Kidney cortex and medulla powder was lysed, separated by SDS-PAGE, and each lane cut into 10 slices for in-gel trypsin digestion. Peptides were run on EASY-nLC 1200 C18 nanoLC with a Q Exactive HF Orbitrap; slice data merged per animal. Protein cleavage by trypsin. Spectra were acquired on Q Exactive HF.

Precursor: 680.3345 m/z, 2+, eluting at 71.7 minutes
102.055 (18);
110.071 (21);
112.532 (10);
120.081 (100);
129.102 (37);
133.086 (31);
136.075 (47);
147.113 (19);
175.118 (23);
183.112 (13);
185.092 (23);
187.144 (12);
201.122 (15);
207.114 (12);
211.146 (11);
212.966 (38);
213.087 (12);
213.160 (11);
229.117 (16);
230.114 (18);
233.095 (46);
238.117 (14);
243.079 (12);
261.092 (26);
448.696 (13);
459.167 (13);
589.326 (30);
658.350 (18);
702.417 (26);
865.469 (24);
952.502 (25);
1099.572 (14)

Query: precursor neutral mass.
1358.654 Da. Working: subtract the proton mass 1.00728 from the m/z, then multiply by 2.

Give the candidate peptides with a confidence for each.
EMFSYLSNQLK
Confidence: 0.99
Lower-ranked matches: none close

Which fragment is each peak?
y1 +K at 147.113, y5 at 589.326, y6 +L at 702.417, y7 +Y at 865.469, y8 +S at 952.502, y9 +F at 1099.572, b2 +EM at 261.092, y1-H2O at 129.102, b2-H2O at 243.079, a1 at 102.055, a2 at 233.095, int LS-H2O at 183.112, int LS at 201.122, immonium F at 120.081, immonium Y at 136.075

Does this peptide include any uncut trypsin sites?
None were missed.

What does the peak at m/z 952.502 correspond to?
m/z 952.502 is identified as y8, representing the last 8 residues (SYLSNQLK), charge 1+.